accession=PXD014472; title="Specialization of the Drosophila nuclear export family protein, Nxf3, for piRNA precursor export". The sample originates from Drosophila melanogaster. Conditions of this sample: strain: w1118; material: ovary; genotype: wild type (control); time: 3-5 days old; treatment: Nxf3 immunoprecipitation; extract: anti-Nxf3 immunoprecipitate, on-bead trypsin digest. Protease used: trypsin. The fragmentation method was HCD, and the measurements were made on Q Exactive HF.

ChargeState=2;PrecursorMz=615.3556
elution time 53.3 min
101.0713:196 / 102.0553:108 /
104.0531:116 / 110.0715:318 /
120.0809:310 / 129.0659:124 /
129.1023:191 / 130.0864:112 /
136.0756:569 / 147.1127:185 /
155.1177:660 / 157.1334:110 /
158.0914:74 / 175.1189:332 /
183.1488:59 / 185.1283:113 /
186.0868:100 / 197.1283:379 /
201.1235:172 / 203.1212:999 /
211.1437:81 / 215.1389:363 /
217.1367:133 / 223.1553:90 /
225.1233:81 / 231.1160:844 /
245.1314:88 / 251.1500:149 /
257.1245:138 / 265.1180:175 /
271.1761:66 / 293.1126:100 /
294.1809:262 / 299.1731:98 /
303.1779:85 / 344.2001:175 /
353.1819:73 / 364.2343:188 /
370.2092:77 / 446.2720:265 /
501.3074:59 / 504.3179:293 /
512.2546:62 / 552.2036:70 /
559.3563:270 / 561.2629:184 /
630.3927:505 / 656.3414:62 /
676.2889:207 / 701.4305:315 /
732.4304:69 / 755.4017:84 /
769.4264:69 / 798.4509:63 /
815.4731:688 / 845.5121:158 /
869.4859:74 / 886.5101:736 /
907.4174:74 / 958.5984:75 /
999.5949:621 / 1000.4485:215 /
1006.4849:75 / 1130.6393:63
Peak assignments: a2 at 203.1212; b2 at 231.1160; y9 at 886.5101; y8 at 815.4731; y10 at 999.5949; y6 at 630.3927; y1 at 175.1189; y7 at 701.4305; y5 at 559.3563; y4 at 446.2720; b3 at 344.2001; internal-IS at 201.1235; internal-ANA at 257.1245; internal-ML-CO at 217.1367; M immonium at 104.0531; internal-LA at 185.1283; internal-LA-CO at 157.1334; internal-AN at 186.0868; internal-LAN at 299.1731; internal-ML at 245.1314; internal-LANA at 370.2092; y9-NH3 at 869.4859; y1-NH3 at 158.0914; y2-NH3 at 271.1761; y11 at 1130.6393; y8-NH3 at 798.4509; b5-NH3 at 512.2546
Candidate sequences:
#1 VMLANAAISALR (firm, 99%)
Modified residues: none; Monoisotopic mass: 1228.6962 Da; Error: +0.4 ppm; Backbone bonds with an ion: 9 of 11; Source protein: Krueppel homolog 2 (Kr-h2, Q9V447); Location: 83-94; Neutral mass: 1228.697 Da; Residues the ladder does not order: S9-L11